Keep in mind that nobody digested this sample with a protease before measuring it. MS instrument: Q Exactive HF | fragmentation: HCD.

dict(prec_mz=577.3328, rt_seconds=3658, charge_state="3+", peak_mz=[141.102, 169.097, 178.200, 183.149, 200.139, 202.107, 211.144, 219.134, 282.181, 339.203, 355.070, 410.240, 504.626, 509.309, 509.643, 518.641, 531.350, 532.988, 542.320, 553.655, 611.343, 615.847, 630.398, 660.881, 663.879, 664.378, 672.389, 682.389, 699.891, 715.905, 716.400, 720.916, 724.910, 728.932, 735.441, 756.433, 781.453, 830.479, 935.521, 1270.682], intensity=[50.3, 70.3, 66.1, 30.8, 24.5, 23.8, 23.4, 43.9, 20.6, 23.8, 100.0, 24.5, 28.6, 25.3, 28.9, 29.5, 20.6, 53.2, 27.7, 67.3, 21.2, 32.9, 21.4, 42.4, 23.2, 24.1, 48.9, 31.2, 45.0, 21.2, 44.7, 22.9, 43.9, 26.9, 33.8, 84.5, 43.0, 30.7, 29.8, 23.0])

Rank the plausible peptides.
{"APLQGSKIAEGFAKIIS": 0.99}

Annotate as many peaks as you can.
y2 (219.134), y5 (531.350), y7 (735.441), y9 (935.521), y13(2+) (660.881), y14(2+) (724.910), y15(2+) (781.453), y16(3+) (553.655), b2 (169.097), b3 (282.181), b4 (410.240), b7 (682.389), b13 (1270.682), b14(2+) (699.891), b15(2+) (756.433), y14-H2O(2+) (715.905), y14-NH3(2+) (716.400), b7-H2O (664.378), a2 (141.102), int(PL-CO) (183.149), int(AK) (200.139), int(PL) (211.144), int(PLQ) (339.203)